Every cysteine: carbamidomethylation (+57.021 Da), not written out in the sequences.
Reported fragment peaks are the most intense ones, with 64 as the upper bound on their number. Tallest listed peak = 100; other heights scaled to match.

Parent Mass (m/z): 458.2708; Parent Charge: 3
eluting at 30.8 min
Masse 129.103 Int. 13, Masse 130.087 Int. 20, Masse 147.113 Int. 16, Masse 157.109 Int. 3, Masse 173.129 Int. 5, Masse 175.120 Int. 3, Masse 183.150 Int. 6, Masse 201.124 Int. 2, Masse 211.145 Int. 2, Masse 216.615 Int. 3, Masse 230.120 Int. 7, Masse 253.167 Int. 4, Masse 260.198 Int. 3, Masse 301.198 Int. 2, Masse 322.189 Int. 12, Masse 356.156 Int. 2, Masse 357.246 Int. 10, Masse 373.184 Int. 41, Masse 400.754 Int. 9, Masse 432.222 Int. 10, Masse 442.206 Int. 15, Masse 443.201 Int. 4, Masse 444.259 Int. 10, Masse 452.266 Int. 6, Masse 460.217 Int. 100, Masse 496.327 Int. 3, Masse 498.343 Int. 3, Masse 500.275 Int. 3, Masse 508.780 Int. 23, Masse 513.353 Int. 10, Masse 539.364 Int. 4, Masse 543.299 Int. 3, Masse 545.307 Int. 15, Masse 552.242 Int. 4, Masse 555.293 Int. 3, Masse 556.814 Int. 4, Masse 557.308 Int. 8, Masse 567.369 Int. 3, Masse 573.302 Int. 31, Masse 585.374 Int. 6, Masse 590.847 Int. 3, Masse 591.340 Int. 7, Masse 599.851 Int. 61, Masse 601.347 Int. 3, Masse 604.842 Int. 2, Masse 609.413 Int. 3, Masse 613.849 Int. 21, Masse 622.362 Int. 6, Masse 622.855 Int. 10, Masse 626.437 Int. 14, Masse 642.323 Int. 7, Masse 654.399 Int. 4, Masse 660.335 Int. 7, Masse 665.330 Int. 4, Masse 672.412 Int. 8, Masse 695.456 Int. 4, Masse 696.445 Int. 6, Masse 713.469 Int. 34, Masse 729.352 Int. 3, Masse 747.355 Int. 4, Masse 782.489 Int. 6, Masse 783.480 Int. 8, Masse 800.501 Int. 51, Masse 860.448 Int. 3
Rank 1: RTDSLSSLRPIK (99%)
Formula: C58H105N19O19; Monoisotopic mass: 1371.7834 Da; Precursor mass error: +5.2 ppm; Protein: Beta-crystallin B2 (CRYBB2, P43320); Species: Homo sapiens; Precursor neutral mass: 1371.791 Da; Residues the ladder does not order: R1-D3
Peak assignments: 460.217 -> b(4), 599.851 -> y(11)-H2O++, 800.501 -> y(7), 373.184 -> b(3), 713.469 -> y(6), 573.302 -> b(5), 508.780 -> b(9)++, 613.849 -> b(11)++, 130.087 -> y(1)-NH3, 147.113 -> y(1), 442.206 -> b(4)-H2O, 545.307 -> a(5), 626.437 -> y(5), 129.103 -> y(1)-H2O, 513.353 -> y(4), 444.259 -> int(SSLR), 432.222 -> a(4), 400.754 -> y(7)++, 783.480 -> y(7)-NH3, 557.308 -> b(10)++, 642.323 -> b(6)-H2O, 660.335 -> b(6), 183.150 -> int(PI-CO), 782.489 -> y(7)-H2O, 452.266 -> parent-H2O+++, 696.445 -> y(6)-NH3, 173.129 -> int(SL-CO), 695.456 -> y(6)-H2O, 496.327 -> y(4)-NH3, 260.198 -> y(2), 555.293 -> b(5)-H2O, 729.352 -> b(7)-H2O, 609.413 -> y(5)-NH3, 860.448 -> b(8), 356.156 -> b(3)-NH3, 604.842 -> b(11)-H2O++, 201.124 -> int(SL), 211.145 -> int(PI)

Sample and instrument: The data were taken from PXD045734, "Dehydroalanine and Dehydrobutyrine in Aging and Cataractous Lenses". Sample organism: Homo sapiens. The sample: material: lens fiber cells; extract: urea-insoluble fraction; lens region: outer nucleus. The proteins underwent trypsin digestion. Instrument used: Q Exactive. Fragmentation used: HCD.